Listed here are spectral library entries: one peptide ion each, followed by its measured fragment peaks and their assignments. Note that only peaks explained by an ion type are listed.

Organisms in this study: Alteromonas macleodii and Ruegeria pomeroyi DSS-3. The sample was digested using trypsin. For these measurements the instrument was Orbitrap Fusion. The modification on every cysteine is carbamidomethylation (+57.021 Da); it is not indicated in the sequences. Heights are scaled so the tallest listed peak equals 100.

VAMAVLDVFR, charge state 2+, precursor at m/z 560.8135
158.091 17 y1-NH3
171.113 72 b2
175.119 100 y1
302.154 40 b3
305.160 12 y2-NH3
373.188 24 b4
421.255 54 y3
536.283 29 y4
649.368 70 y5
748.438 77 y6
819.471 87 y7
950.510 50 y8
1021.542 20 y9
Confidence: confident

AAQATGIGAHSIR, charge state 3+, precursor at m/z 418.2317
158.093 23 y1-NH3
175.119 100 y1
320.681 32 y6++
375.235 31 y3
405.731 13 y8++
456.257 16 y9++
512.295 28 y4
547.297 14 y11-NH3++
640.352 84 y6
810.460 21 y8
Confidence: confident

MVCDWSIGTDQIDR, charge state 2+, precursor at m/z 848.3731
159.092 14 imm(W)
171.112 3 int. IG
175.119 47 y1
183.113 2 int. SI-H2O
201.123 4 int. SI
203.121 59 a2
217.083 2 int. TD
231.116 24 b2
242.149 8 int. QI
244.091 2 int. DQ
260.106 5 int. VC
273.120 2 y2-NH3
276.065 40 int. CD
290.145 10 y2
375.133 8 int. VCD
391.147 8 b3
462.143 15 int. CDW
506.174 16 b4
531.288 29 y4
549.175 3 int. CDWS
646.314 10 y5
664.259 3 a5
692.251 4 b5
747.356 12 y6
761.275 3 b6-H2O
786.375 3 y7-H2O
804.383 100 y7
917.466 44 y8
1004.496 80 y9
1190.579 41 y10
1305.606 28 y11
Confidence: confident

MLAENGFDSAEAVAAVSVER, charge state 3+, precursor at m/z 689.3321
158.092 3 y1-NH3
159.075 4 int. SA
171.112 11 int. AV
175.119 27 y1
187.107 3 int. VS
201.087 15 int. AE
201.122 5 int. VE-CO
217.136 22 a2
229.117 3 int. VE
242.149 6 int. AVA
245.131 14 b2
287.134 7 y2-NH3
304.161 6 y2
316.170 7 b3
341.218 6 int. VAAV
403.229 13 y3
445.211 6 b4
490.261 45 y4
559.251 3 b5
589.330 43 y5
599.249 3 b6-NH3
616.279 4 b6
660.366 70 y6
731.403 100 y7
746.312 3 b7-NH3
763.341 3 b7
830.472 27 y8
878.366 6 b8
901.509 16 y9
947.386 8 b9-H2O
965.398 6 b9
1018.430 4 b10-H2O
1019.425 5 b10-H2O 13C
1030.551 8 y10
1036.438 10 b10
1165.480 11 b11
1219.497 4 b12-NH3
1236.517 12 b12
Confidence: confident

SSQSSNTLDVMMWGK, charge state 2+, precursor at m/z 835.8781
157.060 19 b2-H2O
159.091 19 imm(W)
174.087 6 int. SN-CO
175.071 18 b2
186.123 10 y2-H2O
187.107 6 y2-NH3
188.102 8 int. SQ-CO
198.087 21 int. SQ-H2O
202.081 7 int. SN
204.134 82 y2
216.097 37 int. SQ
285.119 40 b3-H2O
303.129 25 b3
346.143 14 int. DVM
372.150 20 b4-H2O
373.187 8 y3-NH3
390.161 18 b4
390.212 100 y3
444.209 5 int. NTLD
477.183 8 int. DVMM
521.253 60 y4
652.291 55 y5
739.841 10 y13-H2O++
740.341 11 y13-H2O++ 13C
751.360 31 y6
848.377 6 y7-H2O
866.387 47 y7
979.472 32 y8
1080.518 23 y9
1177.542 8 y10-NH3
1194.562 24 y10
1264.572 10 y11-NH3
1281.591 28 y11
1350.603 6 y12-H2O
1351.606 9 y12-NH3
1368.626 39 y12
Confidence: confident

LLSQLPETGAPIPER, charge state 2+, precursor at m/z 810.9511
169.096 1 int. AP
173.128 3 int. LS-CO
175.119 15 y1
183.112 1 int. LS-H2O
198.087 2 int. SQ-H2O
199.107 2 int. PE-CO
199.180 18 a2
201.124 4 int. LS
214.155 1 int. QL-CO
216.097 19 int. SQ
227.102 5 int. PE
227.175 19 b2
242.150 6 int. QL
311.171 7 int. LSQ-H2O
314.206 5 b3
328.152 2 int. PET
329.181 20 int. LSQ
384.188 2 y3-NH3
401.214 15 y3
414.271 3 a4
424.254 8 b4-H2O
425.243 2 b4-NH3
442.265 11 b4
456.211 2 int. PETGA
527.355 6 a5
533.778 5 y10++
555.349 5 b5
590.322 1 y11++
611.350 10 y5
682.384 1 y6
739.409 8 y7
840.450 9 y8
969.499 2 y9
1049.521 2 y10-NH3
1066.550 100 y10
1179.637 13 y11
1394.716 6 y13
Confidence: confident